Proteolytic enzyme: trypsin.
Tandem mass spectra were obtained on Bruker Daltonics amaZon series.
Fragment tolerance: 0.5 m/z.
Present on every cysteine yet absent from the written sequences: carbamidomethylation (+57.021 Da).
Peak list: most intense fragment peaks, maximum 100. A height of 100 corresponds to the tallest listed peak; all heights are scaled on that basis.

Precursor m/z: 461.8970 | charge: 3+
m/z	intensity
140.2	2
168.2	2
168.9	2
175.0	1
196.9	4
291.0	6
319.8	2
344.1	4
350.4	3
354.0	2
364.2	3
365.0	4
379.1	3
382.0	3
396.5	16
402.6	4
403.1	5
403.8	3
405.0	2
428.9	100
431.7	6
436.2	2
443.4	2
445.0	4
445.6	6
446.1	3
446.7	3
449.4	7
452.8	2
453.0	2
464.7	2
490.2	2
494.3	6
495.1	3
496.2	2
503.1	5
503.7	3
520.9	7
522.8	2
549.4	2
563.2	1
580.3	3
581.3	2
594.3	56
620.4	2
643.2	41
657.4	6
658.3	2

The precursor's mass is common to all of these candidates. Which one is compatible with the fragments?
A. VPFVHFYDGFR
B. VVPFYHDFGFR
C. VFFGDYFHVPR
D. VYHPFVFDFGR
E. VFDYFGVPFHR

VPFVHFYDGFR, listed as A.

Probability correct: 99%
Fragment annotation: 344.1 is b3 | 364.2 is b6 2+ | 379.1 is y3 | 396.5 is y9 3+ | 428.9 is y10 3+ | 443.4 is b4 | 520.9 is y8 2+ | 580.3 is b5 | 581.3 is b5 13C | 594.3 is y9 2+ | 643.2 is y10 2+ | 657.4 is y5 | 658.3 is y5 13C